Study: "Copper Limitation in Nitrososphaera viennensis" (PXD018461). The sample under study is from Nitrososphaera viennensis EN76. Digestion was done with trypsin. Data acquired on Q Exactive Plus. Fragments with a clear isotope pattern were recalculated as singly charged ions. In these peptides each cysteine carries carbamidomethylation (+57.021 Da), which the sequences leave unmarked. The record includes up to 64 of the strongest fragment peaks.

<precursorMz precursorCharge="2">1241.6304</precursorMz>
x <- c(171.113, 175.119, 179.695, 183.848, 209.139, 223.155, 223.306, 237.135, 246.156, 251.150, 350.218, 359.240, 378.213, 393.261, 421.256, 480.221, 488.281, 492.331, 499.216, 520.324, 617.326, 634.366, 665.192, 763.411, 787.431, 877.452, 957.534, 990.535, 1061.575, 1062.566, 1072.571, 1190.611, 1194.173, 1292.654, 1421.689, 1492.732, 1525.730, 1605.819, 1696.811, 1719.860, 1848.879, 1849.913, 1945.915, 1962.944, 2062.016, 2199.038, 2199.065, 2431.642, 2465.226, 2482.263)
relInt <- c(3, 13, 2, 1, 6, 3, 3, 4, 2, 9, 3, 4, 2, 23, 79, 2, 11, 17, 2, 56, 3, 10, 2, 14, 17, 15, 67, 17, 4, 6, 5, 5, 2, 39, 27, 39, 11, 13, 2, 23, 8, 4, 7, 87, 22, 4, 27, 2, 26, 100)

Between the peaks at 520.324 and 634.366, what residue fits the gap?
With a residue mass of 114.043, asparagine (N) matches the gap of 114.042.

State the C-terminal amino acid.
Residue: arginine (R).

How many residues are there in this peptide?
23 residues.

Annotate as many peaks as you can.
175.119 → y1 +R
246.156 → y2 +A
359.240 → y3 +L
488.281 → y4 +E
617.326 → y5 +E
787.431 → y7 +GL
957.534 → y9 +GL
1072.571 → y10 +D
1292.654 → y12 +GY
1421.689 → y13 +E
1492.732 → y14 +A
1605.819 → y15 +L
1719.860 → y16 +N
1848.879 → y17 +E
1962.944 → y18 +N
2062.016 → y19 +V
2199.065 → y20 +H
171.113 → b2 +AV
421.256 → b4 +IH
520.324 → b5 +V
634.366 → b6 +N
763.411 → b7 +E
877.452 → b8 +N
990.535 → b9 +L
1061.575 → b10 +A
1190.611 → b11 +E
1525.730 → b14 +GYD
1945.915 → y18-NH3
393.261 → a4
492.331 → a5
2482.263 → p
209.139 → internal-HV-CO
223.155 → internal-IH-CO
237.135 → internal-HV
251.150 → internal-IH
350.218 → internal-VIH
480.221 → internal-HVNE

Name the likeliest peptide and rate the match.
AVIHVNENLAEGYDGLGLEELAR
ID confidence: very strong
Competing matches: nothing close

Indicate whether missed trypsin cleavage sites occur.
None.